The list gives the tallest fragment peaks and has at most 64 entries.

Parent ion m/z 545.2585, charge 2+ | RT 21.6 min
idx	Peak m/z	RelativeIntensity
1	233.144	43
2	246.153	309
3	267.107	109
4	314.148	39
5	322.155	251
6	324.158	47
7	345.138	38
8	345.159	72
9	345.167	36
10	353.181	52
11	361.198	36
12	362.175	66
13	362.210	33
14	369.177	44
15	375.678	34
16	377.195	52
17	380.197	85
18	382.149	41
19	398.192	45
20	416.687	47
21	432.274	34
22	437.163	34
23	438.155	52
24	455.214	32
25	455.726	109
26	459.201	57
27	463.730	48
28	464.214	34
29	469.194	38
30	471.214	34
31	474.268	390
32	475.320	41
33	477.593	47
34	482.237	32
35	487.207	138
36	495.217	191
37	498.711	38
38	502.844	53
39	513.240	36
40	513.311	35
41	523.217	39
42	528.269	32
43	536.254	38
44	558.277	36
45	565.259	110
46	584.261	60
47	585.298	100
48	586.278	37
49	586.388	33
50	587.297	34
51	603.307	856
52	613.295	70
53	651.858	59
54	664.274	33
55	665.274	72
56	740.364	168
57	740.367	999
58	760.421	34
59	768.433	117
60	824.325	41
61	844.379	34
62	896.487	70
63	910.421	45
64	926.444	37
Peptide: YWHEIDAR
Certainty: 98%
Modified residues: none | Formula: C50H68N14O14 | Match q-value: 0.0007 | Neutral mass: 1088.502 Da
Fragment ions: 246.153 -> y(2); 267.107 -> int. HE; 322.155 -> a(2); 362.175 -> y(6)-NH3^2; 455.214 -> y(7)-NH3^2; 463.730 -> y(7)^2; 469.194 -> b(3)-H2O; 474.268 -> y(4); 487.207 -> b(3); 495.217 -> int. HEID; 536.254 -> prec-H2O^2; 585.298 -> y(5)-H2O; 586.278 -> y(5)-NH3; 603.307 -> y(5); 740.367 -> y(6); 926.444 -> y(7)

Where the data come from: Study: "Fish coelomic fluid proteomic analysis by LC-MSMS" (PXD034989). Digested with trypsin. What were the spectra measured on? timsTOF Pro.